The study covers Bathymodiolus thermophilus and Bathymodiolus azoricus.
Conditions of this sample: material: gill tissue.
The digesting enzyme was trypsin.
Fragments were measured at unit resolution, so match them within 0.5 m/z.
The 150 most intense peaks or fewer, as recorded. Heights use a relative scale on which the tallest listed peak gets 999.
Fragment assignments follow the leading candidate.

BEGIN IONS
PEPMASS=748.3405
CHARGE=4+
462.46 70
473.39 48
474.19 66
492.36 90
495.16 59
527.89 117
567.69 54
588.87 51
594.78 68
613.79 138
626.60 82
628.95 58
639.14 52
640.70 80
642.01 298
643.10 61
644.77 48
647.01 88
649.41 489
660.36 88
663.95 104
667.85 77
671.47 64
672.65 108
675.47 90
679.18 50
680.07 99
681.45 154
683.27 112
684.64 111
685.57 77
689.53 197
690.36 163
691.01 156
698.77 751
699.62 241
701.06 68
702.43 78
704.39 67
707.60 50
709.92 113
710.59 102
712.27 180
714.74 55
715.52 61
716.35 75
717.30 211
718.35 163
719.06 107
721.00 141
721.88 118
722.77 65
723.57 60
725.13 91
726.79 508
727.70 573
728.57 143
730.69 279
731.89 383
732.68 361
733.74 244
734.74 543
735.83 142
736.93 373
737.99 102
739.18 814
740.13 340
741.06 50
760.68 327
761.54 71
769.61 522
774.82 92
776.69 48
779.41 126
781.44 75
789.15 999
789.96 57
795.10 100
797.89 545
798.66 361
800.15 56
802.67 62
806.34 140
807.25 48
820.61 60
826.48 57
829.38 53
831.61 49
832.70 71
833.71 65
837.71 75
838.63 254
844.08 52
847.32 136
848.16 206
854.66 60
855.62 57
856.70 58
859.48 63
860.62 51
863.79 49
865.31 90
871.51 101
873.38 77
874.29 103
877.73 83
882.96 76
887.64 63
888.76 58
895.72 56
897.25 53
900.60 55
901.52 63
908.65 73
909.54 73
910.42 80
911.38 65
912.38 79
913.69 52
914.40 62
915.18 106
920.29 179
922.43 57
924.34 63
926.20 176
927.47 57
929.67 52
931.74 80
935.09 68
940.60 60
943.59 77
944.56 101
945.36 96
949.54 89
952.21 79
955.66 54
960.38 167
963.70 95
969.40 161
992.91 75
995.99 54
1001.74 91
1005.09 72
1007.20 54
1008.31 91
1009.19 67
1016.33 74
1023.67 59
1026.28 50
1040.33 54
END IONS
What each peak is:
- 727.70: b15++
- 797.89: y16++
- 769.61: y15++
- 806.34: b17++
- 847.32: y17++
- 779.41: b7
- 495.16: b4
- 927.47: y9
Rank 1: M[+15.9949]M[+15.9949]TVNGLFGAGDAVGGTPHAFSSGSFTEGR - 0.90
Formula: C127H192N36O44S2
Calculated monoisotopic mass: 2989.3335 Da
Precursor mass error: -0.2 ppm
Matched intensity: 11%
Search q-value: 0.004
Residues the ladder does not order: M1-V4, N5-L7, F8-A13, G16-T17, P18-F21, S22-R30